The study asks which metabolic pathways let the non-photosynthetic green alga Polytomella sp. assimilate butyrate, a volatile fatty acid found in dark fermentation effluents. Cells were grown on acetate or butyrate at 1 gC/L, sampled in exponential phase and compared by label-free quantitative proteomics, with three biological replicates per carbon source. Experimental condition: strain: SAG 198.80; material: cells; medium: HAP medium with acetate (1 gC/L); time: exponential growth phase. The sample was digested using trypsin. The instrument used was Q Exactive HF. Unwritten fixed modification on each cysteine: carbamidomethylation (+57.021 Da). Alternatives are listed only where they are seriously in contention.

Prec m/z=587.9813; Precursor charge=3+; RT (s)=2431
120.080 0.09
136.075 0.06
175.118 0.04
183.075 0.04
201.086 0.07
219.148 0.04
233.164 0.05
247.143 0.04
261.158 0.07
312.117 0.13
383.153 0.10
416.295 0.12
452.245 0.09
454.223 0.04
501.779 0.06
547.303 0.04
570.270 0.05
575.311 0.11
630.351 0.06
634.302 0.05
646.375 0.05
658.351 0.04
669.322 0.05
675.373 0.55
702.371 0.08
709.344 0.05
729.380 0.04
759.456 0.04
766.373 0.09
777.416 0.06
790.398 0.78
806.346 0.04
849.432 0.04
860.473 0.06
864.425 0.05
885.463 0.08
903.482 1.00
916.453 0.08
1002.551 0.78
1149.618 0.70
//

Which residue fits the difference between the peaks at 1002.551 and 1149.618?
The two peaks differ by 147.067; this matches phenylalanine (F), residue mass 147.068.

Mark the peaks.
m/z 120.080: imm F
m/z 175.118: y1
m/z 183.075: b2-H2O
m/z 201.086: b2
m/z 219.148: FV-CO internal
m/z 233.164: IF-CO internal
m/z 247.143: FV internal
m/z 261.158: IF internal
m/z 312.117: b3-H2O
m/z 383.153: b4-H2O
m/z 416.295: y3
m/z 452.245: y8(2+)
m/z 501.779: y9(2+)
m/z 575.311: y10(2+)
m/z 658.351: y6-NH3
m/z 675.373: y6
m/z 790.398: y7
m/z 903.482: y8
m/z 1002.551: y9
m/z 1149.618: y10

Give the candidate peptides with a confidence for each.
EAEAVIFVIDSGDKIR (confident, 99%)

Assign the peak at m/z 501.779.
The m/z 501.779 peak is y9(2+), meaning the last 9 residues (VIDSGDKIR), charge 2+.

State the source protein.
ADP-ribosylation factor-like protein 6 (PPAR00522_LOCUS1552, A0A6U0TTM1, Polytomella parva), residues 86 to 101.

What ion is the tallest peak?
The peak at m/z 903.482 is y8: the last 8 residues (IDSGDKIR), charge 1+.

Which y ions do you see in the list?
y1, y3, y6, y7, y8, y9 and y10.